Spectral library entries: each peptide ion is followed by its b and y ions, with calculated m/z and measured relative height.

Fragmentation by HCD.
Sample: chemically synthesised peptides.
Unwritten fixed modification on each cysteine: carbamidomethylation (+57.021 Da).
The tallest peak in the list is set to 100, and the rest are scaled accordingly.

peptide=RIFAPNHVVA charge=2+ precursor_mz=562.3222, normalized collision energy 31
418.730 | 100% <b7^2>
699.394 | 54% <b6>
468.264 | 33% <b8^2>
836.453 | 17% <b7>
517.798 | 11% <b9^2>
488.298 | 5% <b4>
189.123 | 2% <y2>
293.179 | 1% <b5^2>
585.351 | 1% <b5>
935.521 | 1% <b8>

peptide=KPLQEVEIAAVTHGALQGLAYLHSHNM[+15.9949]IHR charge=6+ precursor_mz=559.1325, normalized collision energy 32
596.340 | 100% <b5>
697.841 | 75% <y11^2>
824.451 | 70% <b7>
782.894 | 52% <y13^2>
695.409 | 38% <b6>
524.249 | 36% <y8^2>
662.322 | 36% <y10^2>
805.082 | 25% <y22^3>
175.119 | 23% <y1>
580.791 | 23% <y9^2>
910.431 | 22% <y7>
467.298 | 16% <b4>
781.403 | 16% <y21^3>
967.494 | 16% <y17^2>
226.155 | 14% <b2>
724.701 | 14% <y19^3>
691.018 | 13% <y18^3>
823.399 | 13% <y6>
754.383 | 12% <y12^2>
1047.490 | 12% <y8>
339.239 | 10% <b3>
686.340 | 10% <y5>
937.535 | 10% <b8>
455.719 | 9% <y7^2>
298.674 | 7% <b5^2>
312.178 | 7% <y2>
441.884 | 7% <y10^3>
465.563 | 7% <y11^3>
757.724 | 7% <y20^3>
425.262 | 6% <y3>
572.297 | 6% <y4>
846.923 | 6% <y14^2>
903.465 | 6% <y15^2>
348.208 | 4% <b6^2>
412.203 | 4% <y6^2>
412.729 | 4% <b7^2>
503.258 | 4% <y12^3>
522.265 | 4% <y13^3>
349.835 | 3% <y8^3>
387.530 | 3% <y9^3>
645.332 | 3% <y17^3>
737.407 | 3% <b14^2>
938.984 | 3% <y16^2>
1036.024 | 3% <y18^2>
640.366 | 1% <b12^2>
843.127 | 1% <b24^3>
1004.514 | 1% <y27^3>
1086.548 | 1% <y19^2>

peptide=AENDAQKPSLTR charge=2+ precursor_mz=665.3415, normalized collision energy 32
573.336 | 100% <y5>
701.430 | 31% <y6>
565.302 | 29% <y10^2>
829.489 | 25% <y7>
900.526 | 16% <y8>
201.087 | 15% <b2>
430.157 | 13% <b4>
501.194 | 9% <b5>
629.823 | 9% <y11^2>
1015.553 | 9% <y9>
1129.596 | 9% <y10>
508.280 | 8% <y9^2>
175.119 | 7% <y1>
450.767 | 7% <y8^2>
315.130 | 6% <b3>
476.283 | 5% <y4>
629.253 | 5% <b6>
276.167 | 4% <y2>
389.251 | 2% <y3>
757.348 | 1% <b7>

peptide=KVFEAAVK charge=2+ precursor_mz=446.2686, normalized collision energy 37
147.113 | 100% <y1>
246.181 | 67% <y2>
388.255 | 60% <y4>
664.366 | 60% <y6>
317.218 | 43% <y3>
763.435 | 27% <y7>
228.171 | 23% <b2>
517.298 | 20% <y5>
646.356 | 13% <b6>
575.319 | 10% <b5>
504.282 | 3% <b4>

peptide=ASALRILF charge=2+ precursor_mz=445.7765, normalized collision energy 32
732.477 | 100% <y6>
661.440 | 57% <y5>
166.086 | 52% <y1>
819.509 | 49% <y7>
499.299 | 31% <b5>
159.076 | 30% <b2>
612.383 | 30% <b6>
725.467 | 18% <b7>
548.355 | 17% <y4>
279.170 | 9% <y2>

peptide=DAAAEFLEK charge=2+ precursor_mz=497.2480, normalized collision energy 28
807.425 | 100% <y7>
187.071 | 96% <b2>
736.388 | 82% <y6>
665.350 | 38% <y5>
258.108 | 32% <b3>
536.308 | 22% <y4>
276.155 | 11% <y2>
389.239 | 10% <y3>
147.113 | 6% <y1>
329.146 | 6% <b4>
404.216 | 6% <y7^2>
368.697 | 1% <y6^2>
439.735 | 1% <y8^2>
458.188 | 1% <b5>
605.257 | 1% <b6>
878.462 | 1% <y8>

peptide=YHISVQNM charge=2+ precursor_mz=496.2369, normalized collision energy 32
301.130 | 100% <b2>
414.214 | 72% <b3>
150.058 | 49% <y1>
264.101 | 39% <y2>
501.246 | 35% <b4>
600.314 | 29% <b5>
728.373 | 25% <b6>
842.416 | 11% <b7>

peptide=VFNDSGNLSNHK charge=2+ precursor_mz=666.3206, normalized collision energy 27
1085.497 | 100% <y10>
543.252 | 78% <y10^2>
616.786 | 78% <y11^2>
247.144 | 43% <b2>
856.427 | 43% <y8>
971.454 | 35% <y9>
769.395 | 30% <y7>
485.247 | 22% <y4>
476.214 | 17% <b4>
147.113 | 9% <y1>
284.172 | 9% <y2>
361.187 | 9% <b3>
598.331 | 9% <y5>
1232.565 | 9% <y11>
398.215 | 4% <y3>
712.374 | 4% <y6>
1185.528 | 4% <b11>

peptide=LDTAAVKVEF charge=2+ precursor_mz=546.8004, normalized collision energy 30
166.086 | 100% <y1>
229.118 | 82% <b2>
692.398 | 66% <y6>
522.292 | 43% <y4>
763.435 | 40% <y7>
621.361 | 38% <y5>
864.483 | 33% <y8>
330.166 | 32% <b3>
979.509 | 21% <y9>
699.404 | 18% <b7>
927.515 | 14% <b9>
472.240 | 10% <b5>
798.472 | 9% <b8>
401.203 | 7% <b4>
432.745 | 7% <y8^2>
394.197 | 5% <y3>
295.129 | 4% <y2>
382.221 | 4% <y7^2>

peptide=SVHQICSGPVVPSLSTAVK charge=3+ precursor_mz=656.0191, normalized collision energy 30
802.467 | 100% <y8>
401.737 | 40% <y8^2>
869.393 | 28% <b8>
1065.515 | 24% <b10>
901.535 | 13% <y9>
483.727 | 12% <b9^2>
565.309 | 12% <b5>
705.414 | 12% <y7>
452.225 | 9% <b4>
1164.583 | 8% <b11>
725.340 | 7% <b6>
435.200 | 6% <b8^2>
505.298 | 6% <y5>
533.261 | 6% <b10^2>
618.382 | 5% <y6>
812.372 | 5% <b7>
147.113 | 4% <y1>
317.218 | 3% <y3>
324.167 | 3% <b3>
418.266 | 3% <y4>
451.271 | 3% <y9^2>
1000.604 | 3% <y10>
187.108 | 1% <b2>
549.332 | 1% <y11^2>

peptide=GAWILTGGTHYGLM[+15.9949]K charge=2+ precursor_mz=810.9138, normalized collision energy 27
315.145 | 100% <b3>
1080.514 | 90% <y10>
1193.598 | 67% <y11>
428.229 | 60% <b4>
979.467 | 58% <y9>
653.845 | 23% <y12^2>
541.313 | 21% <b5>
746.884 | 19% <y13^2>
597.303 | 17% <y11^2>
464.254 | 15% <y4>
627.317 | 15% <y5>
922.445 | 15% <y8>
642.361 | 12% <b6>
1306.682 | 12% <y12>
294.148 | 8% <y2>
764.376 | 8% <y6>
1157.574 | 8% <b11>
147.113 | 6% <y1>
540.761 | 6% <y10^2>
865.424 | 6% <y7>
994.510 | 6% <b10>
1327.679 | 6% <b13>
737.861 | 4% <b14^2>
1474.715 | 4% <b14>
1214.595 | 2% <b12>